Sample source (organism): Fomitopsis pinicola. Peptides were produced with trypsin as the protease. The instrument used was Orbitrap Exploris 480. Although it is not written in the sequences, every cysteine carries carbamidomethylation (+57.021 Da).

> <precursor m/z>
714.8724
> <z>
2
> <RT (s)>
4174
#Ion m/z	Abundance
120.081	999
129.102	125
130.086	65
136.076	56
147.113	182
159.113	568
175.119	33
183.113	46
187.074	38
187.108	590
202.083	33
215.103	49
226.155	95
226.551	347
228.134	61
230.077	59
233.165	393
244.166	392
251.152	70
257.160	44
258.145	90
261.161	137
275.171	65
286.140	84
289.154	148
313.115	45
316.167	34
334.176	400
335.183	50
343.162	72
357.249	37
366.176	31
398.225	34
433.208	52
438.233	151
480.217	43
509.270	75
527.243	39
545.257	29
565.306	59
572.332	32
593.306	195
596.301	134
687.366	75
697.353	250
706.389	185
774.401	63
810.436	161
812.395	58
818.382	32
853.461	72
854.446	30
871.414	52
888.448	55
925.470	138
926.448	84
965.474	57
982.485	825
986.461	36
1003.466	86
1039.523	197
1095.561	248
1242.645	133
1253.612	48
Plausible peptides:
1. SVFLGDITSAYQK (near certain)
Elemental formula: C65H101N15O21; Theoretical neutral mass: 1427.7296 Da; Mass error: +0.4 ppm; Backbone bonds with an ion: 11 of 12; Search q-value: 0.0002; Neutral mass: 1427.730 Da; Order not fixed by the main ion series: S1-V2
Identified fragments: 120.081 F immonium, 129.102 y1-H2O, 130.086 y1-NH3, 136.076 Y immonium, 147.113 y1, 159.113 a2, 187.108 b2, 233.165 int. FL-CO, 257.160 y2-H2O, 258.145 y2-NH3, 261.161 int. FL, 275.171 y2, 286.140 int. LGD, 316.167 b3-H2O, 334.176 b3, 433.208 int. FLGD, 438.233 y3, 509.270 y4, 596.301 y5, 697.353 y6, 810.436 y7, 925.470 y8, 982.485 y9, 1095.561 y10, 1242.645 y11
Probably co-isolated: LNDLHIFADVDNSDNTLPK (3+), giving 228.134 b2, 244.166 y2, 343.162 b3, 357.249 y3, 593.306 b5, 687.366 y6, 706.389 b6, 774.401 y7, 853.461 b7, 888.448 y8, 1003.466 y9, 1039.523 b9, 1253.612 b11